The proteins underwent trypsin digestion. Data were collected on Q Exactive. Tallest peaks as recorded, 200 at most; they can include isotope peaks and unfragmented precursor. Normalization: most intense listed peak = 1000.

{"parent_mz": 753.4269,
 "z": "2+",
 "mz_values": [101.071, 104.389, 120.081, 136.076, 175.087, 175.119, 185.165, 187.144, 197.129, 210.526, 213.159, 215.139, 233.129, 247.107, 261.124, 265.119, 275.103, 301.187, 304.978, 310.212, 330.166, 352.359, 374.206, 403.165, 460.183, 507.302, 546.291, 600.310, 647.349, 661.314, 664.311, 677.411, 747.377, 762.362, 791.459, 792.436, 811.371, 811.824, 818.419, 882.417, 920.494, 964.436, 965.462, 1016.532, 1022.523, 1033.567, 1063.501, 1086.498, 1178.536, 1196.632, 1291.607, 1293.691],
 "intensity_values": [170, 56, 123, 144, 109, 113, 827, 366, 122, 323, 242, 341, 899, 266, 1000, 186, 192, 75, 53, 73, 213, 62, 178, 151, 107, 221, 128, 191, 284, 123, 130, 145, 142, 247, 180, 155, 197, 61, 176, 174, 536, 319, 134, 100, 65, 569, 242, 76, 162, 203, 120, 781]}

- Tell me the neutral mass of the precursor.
  1504.839 Da, found by subtracting 1.00728 from the m/z and multiplying the difference by 2.

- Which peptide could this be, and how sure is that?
  VLPYLENGIGFRK
Certainty: 99%
Next best: -

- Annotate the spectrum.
  120.081 -> immonium F; 136.076 -> immonium Y; 185.165 -> a2; 213.159 -> b2; 310.212 -> b3; 374.206 -> LPY internal; 507.302 -> y4; 647.349 -> y11^2+; 677.411 -> y6; 791.459 -> y7; 920.494 -> y8; 1033.567 -> y9; 1196.632 -> y10; 1293.691 -> y11